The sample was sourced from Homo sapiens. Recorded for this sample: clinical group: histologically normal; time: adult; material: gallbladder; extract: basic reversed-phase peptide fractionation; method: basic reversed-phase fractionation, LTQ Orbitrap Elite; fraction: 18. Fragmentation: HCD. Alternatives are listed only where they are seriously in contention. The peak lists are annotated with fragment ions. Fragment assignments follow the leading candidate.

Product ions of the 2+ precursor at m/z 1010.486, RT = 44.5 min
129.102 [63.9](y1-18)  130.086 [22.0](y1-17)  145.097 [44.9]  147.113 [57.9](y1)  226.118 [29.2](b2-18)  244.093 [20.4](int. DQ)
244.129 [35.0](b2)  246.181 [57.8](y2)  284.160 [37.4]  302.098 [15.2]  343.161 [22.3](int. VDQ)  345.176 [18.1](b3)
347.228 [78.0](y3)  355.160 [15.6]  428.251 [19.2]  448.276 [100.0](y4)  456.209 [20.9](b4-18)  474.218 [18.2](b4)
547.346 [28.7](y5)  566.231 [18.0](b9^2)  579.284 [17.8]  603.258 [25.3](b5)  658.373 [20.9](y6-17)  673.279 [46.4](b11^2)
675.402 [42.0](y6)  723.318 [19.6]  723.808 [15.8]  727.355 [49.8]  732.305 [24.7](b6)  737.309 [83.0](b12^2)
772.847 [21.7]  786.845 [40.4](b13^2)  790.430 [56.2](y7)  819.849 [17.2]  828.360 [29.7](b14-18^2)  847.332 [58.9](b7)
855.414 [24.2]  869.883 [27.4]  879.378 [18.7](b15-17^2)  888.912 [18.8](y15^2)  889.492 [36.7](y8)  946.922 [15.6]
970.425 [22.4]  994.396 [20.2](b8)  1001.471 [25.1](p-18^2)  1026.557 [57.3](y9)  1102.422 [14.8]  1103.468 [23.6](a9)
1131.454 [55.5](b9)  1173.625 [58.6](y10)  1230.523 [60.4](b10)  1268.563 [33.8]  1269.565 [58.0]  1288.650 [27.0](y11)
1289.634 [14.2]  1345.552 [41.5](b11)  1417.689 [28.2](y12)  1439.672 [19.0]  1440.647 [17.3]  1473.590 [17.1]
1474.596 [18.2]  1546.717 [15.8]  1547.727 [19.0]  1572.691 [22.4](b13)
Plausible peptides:
1. KDTEEEDFHVDQVTTVK	99%
Calculated monoisotopic mass: 2018.9433 Da
Cleavages seen: 15 of 16
From protein: Alpha-1-antitrypsin (SERPINA1, P01009)
Location: 225-241
Protein's organism: Homo sapiens
Neutral mass: 2018.957 Da
Residues whose order the peaks leave open: K1-D2